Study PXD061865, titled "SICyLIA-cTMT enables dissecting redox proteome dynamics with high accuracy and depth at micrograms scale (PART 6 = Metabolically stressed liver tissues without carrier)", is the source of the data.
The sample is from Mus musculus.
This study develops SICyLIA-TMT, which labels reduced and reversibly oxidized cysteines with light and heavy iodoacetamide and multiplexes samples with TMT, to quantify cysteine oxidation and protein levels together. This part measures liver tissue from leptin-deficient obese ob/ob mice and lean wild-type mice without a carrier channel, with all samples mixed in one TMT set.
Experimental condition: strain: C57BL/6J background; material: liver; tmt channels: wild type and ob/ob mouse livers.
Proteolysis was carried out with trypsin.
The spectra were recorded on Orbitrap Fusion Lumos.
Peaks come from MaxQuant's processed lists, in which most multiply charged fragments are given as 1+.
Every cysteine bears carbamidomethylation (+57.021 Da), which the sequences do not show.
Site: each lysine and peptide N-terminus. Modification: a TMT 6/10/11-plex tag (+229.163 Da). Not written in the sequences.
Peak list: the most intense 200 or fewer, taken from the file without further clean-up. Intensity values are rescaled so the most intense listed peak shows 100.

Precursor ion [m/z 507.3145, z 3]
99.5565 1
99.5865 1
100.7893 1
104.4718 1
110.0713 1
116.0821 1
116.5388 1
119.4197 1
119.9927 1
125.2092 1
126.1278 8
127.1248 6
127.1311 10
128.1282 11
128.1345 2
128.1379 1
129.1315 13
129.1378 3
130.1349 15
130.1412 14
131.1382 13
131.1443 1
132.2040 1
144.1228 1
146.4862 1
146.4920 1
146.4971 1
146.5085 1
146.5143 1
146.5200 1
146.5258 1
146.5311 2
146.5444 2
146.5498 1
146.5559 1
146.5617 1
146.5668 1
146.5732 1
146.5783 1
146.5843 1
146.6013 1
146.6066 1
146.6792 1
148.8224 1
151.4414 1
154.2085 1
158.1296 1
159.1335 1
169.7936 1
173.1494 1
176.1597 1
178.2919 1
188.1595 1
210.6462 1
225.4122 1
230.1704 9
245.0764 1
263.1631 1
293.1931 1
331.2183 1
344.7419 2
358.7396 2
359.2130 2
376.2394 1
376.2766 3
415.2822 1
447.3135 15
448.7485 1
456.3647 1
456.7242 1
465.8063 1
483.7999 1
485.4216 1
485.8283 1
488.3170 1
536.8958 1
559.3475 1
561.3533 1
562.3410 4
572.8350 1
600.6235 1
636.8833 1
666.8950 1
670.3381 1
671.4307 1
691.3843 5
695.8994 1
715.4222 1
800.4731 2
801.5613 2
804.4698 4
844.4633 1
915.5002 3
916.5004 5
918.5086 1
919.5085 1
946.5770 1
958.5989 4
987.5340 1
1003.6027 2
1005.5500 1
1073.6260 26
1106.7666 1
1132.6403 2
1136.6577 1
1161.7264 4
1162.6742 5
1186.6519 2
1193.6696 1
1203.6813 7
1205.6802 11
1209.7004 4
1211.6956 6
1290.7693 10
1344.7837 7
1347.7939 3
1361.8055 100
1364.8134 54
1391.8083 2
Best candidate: EKIEDAK [confident]
Backbone bonds with an ion: 6 of 6
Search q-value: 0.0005
From protein: Nuclear autoantigenic sperm protein (Nasp, Q99MD9)
Protein positions: 637-643
Taxon: Mus musculus
What each peak is:
mz,ion
376.28,y1
447.31,y2
562.34,y3
691.38,y4
804.47,y5
1161.73,y6
359.21,b1
358.74,b2++
415.28,b3++
958.60,b4
1073.63,b5
572.84,b6++
331.22,a1
801.56,a3
715.42,int. KIED
230.17,cleaved tag
126.13,reporter ion
127.12,reporter ion
127.13,reporter ion
128.13,reporter ion
128.13,reporter ion
128.14,reporter ion
129.13,reporter ion
129.14,reporter ion
130.13,reporter ion
130.14,reporter ion
131.14,reporter ion
131.14,reporter ion